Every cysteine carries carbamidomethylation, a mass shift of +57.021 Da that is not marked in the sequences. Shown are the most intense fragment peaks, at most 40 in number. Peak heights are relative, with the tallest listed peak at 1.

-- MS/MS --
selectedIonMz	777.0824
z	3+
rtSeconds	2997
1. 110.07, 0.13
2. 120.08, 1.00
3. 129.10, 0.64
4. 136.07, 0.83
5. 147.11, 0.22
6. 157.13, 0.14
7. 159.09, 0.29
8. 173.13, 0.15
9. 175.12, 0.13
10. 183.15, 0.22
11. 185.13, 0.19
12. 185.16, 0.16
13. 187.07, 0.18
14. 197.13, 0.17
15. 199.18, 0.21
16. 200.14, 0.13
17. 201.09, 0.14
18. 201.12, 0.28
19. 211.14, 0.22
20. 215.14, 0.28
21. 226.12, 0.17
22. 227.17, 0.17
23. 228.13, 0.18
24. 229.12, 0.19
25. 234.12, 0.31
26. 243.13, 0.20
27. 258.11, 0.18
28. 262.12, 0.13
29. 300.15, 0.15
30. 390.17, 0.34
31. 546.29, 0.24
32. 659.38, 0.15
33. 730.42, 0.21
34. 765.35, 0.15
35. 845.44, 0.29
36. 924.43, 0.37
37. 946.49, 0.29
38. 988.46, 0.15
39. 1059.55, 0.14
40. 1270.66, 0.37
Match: NFQIALEKDPNLTDALSNIGR
Estimated confidence: high, 90%
Other contenders: none found
PTMs: none | Chemical formula: C101H165N29O34 | Calculated mass: 2328.2074 Da | Precursor error: +7.7 ppm | Intensity explained: 37% | Order taken from the database: N1-F2, I4-D9, P10-L12, S17-G20
Peak labels: 120.08 immonium F, 1270.66 y12, 390.17 b3, 234.12 a2, 845.44 y8, 946.49 y9, 546.29 y5, 730.42 y7, 659.38 y6, 300.15 int DAL, 1059.55 b9, 175.12 y1, 262.12 b2

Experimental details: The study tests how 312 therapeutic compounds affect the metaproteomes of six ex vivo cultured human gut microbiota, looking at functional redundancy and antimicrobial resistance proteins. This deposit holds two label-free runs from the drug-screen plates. The sample: organism: human gut metagenome; material: feces (ex vivo cultured gut microbiota). The proteins were cleaved with trypsin. Acquisition: HCD on Orbitrap Exploris 480.